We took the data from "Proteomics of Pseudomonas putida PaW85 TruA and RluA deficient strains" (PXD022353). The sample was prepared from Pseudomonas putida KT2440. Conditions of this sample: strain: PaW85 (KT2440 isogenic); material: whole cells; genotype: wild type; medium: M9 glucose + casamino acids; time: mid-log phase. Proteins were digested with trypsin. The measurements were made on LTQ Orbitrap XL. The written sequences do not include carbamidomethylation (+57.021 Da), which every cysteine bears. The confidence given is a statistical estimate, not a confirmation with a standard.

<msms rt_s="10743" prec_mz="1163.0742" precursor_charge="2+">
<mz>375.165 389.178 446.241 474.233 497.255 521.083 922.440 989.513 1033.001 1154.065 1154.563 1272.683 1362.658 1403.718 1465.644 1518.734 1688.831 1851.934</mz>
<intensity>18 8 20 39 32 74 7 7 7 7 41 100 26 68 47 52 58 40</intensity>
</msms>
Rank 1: YPNVYGIDMPSVHELIAHNR
Chance of being right: 90%
Theoretical neutral mass: 2324.1372 Da
Precursor mass error: -1.4 ppm
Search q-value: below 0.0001
From protein: Amidophosphoribosyltransferase (purF, Q88LD5)
Position in protein: 400-419
Protein's organism: Pseudomonas putida
Neutral mass: 2324.134 Da
What each peak is: 375.165 [b3] | 446.241 [a4] | 474.233 [b4] | 497.255 [y4] | 922.440 [b8] | 989.513 [y8] | 1033.001 [y18++] | 1154.065 [precursor-H2O++] | 1154.563 [precursor-NH3++] | 1272.683 [y11] | 1403.718 [y12] | 1518.734 [y13] | 1688.831 [y15] | 1851.934 [y16]